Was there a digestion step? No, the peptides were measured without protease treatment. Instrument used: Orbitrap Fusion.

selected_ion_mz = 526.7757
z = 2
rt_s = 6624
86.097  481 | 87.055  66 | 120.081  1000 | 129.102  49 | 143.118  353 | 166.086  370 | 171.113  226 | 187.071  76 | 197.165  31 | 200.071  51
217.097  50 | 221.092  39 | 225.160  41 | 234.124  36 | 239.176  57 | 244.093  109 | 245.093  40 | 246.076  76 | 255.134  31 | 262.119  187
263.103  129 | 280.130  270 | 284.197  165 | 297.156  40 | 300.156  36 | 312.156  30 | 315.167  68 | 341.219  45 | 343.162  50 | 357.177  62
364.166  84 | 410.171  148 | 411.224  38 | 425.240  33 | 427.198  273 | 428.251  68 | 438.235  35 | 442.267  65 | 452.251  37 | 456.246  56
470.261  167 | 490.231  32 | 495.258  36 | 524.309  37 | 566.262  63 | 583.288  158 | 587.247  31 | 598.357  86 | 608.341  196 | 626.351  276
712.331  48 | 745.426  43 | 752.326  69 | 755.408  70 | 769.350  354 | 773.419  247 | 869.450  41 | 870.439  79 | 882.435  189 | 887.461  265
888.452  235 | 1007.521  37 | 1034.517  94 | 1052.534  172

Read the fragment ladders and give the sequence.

With a charge of 2+, the precursor at m/z 526.7757 amounts to 1051.537 Da as a neutral molecule.

y ladder from the C-terminus, baseline water + proton = 19.018:
y1 166.086: +147.068 = F
y2 280.130: +114.044 = N
y3 427.198: +147.068 = F
y ion 583.288: +156.090 = possibly R, or G + V
y ion 712.331: +129.043 = E
y ion 769.350: +57.019 = G
y ion 882.435: +113.085 = L/I
From the end of the y ladder to the whole peptide (MH+): 170.11 = possibly A + V, or G + L/I

Reading from the N-terminal end, the b series starts at a proton (1.007):
b2 171.113: +170.106 = possibly A + V, or G + L/I
b3 284.197: +113.084 = L/I
b4 341.219: +57.022 = G
b5 470.261: +129.042 = E
b ion 626.351: +156.090 = possibly R, or G + V
b ion 773.419: +147.068 = F
b ion 887.461: +114.042 = N
Subtract the last b ion from the whole peptide (MH+, less water): 147.07 = F

Result: [170.106 Da]LGE[156.090 Da]FNF, incomplete where a mass is shown. I and L are not distinguished.

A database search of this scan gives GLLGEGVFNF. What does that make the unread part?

GL weighs 170.106, for the gap of 170.106.
GV weighs 156.090, for the gap of 156.090.
Peptide mass: 1051.534 Da (calculated).

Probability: 99%
Fragment ions: 86.097 -> immonium L/I | 87.055 -> immonium N | 120.081 -> immonium F | 143.118 -> a2 | 166.086 -> y1 | 171.113 -> b2 | 187.071 -> internal GE | 244.093 -> internal GEG | 262.119 -> y2-H2O | 263.103 -> y2-NH3 | 280.130 -> y2 | 284.197 -> b3 | 300.156 -> internal LGE | 341.219 -> b4 | 343.162 -> internal GEGV | 357.177 -> internal LGEG | 410.171 -> y3-NH3 | 427.198 -> y3 | 442.267 -> a5 | 452.251 -> b5-H2O | 470.261 -> b5 | 566.262 -> y5-NH3 | 583.288 -> y5 | 598.357 -> a7 | 608.341 -> b7-H2O | 626.351 -> b7 | 712.331 -> y6 | 745.426 -> a8 | 752.326 -> y7-NH3 | 755.408 -> b8-H2O | 769.350 -> y7 | 773.419 -> b8 | 869.450 -> b9-H2O | 870.439 -> b9-NH3 | 882.435 -> y8 | 887.461 -> b9